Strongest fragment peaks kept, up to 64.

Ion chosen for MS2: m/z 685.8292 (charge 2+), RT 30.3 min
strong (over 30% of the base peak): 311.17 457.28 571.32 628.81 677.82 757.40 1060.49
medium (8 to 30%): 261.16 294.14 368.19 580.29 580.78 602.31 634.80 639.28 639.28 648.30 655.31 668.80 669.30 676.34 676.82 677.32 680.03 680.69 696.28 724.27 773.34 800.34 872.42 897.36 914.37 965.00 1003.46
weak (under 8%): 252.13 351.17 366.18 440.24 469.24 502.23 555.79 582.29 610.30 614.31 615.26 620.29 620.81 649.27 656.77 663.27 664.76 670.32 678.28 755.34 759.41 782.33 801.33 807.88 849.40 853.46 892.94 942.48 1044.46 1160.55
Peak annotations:
261.16  y2 +NK
457.28  y4 +PV
571.32  y5 +N
757.40  y6 +W
872.42  y7 +D
1003.46  y8 +M
502.23  y8++
1060.49  y9 +G
628.81  y11++ +PV
311.17  b3 +NPV
368.19  b4 +G
800.34  b7 +MDW
914.37  b8 +N
440.24  y4-NH3
620.29  y11-NH3++
294.14  b3-NH3
351.17  b4-NH3
782.33  b7-H2O
897.36  b8-NH3
676.82  p-H2O++
677.32  p-NH3++
677.82  p-NH3++ iso1
Candidate: NPVGMDWNPVNK
Estimated confidence: very high, 99%
Modifications: none | Chemical formula: C60H91N17O18S | Share of listed intensity explained: 62% | Bond coverage: 8 of 11 | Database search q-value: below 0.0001 | Neutral mass: 1369.644 Da | Order not fixed by the main ion series: P2-V3, P9-V10, N11-K12

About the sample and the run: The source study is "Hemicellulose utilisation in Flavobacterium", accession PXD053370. Sample: Flavobacterium sp. F52. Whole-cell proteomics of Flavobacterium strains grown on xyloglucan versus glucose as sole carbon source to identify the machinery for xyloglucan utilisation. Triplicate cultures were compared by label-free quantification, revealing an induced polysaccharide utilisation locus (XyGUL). Recorded for this sample: strain: DSM2064 (UW101); material: whole cells; medium: minimal A medium with xyloglucan. Protease for the digest: trypsin. The experiment used Orbitrap Fusion as its mass spectrometer.